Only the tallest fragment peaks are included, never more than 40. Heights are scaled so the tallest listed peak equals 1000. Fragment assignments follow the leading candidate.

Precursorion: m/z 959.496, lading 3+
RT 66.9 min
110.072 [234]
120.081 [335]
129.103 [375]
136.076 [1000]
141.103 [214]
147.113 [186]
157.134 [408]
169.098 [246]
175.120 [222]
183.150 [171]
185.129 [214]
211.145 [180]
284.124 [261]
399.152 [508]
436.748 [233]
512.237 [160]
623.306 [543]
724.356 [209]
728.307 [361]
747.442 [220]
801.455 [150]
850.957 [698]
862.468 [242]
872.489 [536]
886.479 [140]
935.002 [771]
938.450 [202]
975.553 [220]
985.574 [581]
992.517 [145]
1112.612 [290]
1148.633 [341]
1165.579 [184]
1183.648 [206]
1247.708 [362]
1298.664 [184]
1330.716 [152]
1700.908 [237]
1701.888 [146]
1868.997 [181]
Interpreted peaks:
y1 +K: 147.113
y5: 623.306
y6 +T: 724.356
y8 +DV: 938.450
y10 +NL: 1165.579
b2 +AL: 185.129
y1-H2O: 129.103
a2: 157.134
immonium Y: 136.076
Peptide call: ALQSDSGTVNRVEQLLNLDVTPYTDK, 0.60; something unlisted, 0.40

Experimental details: The proteins underwent trypsin digestion. The experiment used HCD for fragmentation.